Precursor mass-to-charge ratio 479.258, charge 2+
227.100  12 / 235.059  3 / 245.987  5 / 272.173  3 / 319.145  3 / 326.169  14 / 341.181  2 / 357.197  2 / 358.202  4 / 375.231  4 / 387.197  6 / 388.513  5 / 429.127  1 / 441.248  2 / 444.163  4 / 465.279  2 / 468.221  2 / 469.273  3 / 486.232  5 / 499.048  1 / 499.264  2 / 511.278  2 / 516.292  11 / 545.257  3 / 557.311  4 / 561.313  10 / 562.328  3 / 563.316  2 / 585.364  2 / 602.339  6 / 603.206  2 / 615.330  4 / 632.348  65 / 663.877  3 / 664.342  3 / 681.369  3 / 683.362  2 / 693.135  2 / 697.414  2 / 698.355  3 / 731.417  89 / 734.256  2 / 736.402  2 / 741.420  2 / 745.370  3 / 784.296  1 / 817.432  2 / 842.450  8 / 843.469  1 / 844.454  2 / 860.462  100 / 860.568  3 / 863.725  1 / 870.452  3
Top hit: PEVAWVTR
ID confidence: 0.99
Modified residues: none
Formula: C44H68N12O12
Theoretical neutral mass: 956.5080 Da
Backbone bonds with an ion: 5 of 7
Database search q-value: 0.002
Protein: Bifunctional glutamate/proline--tRNA ligase (Eprs1, Q8CGC7)
Specificity: one end was not made by the enzyme
Order not shown by the fragments: V6-R8
Fragment annotation:
ion	m/z
b2	227.100
b3	326.169
y3-NH3	358.202
y3	375.231
internal EVAW	486.232
y4	561.313
y5-NH3	615.330
y5	632.348
b6-H2O	664.342
y6	731.417
y7-H2O	842.450
y7	860.462

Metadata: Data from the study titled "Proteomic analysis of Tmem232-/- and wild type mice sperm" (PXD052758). The sample derives from Mus musculus. Experimental condition: material: sperm from caudal epididymis; time: 8 weeks old; multiplexed genotypes: Tmem232 knockout and wild type. The proteins underwent trypsin digestion. Acquired on timsTOF Pro. The software merged each recognised isotope cluster into one peak at charge 1.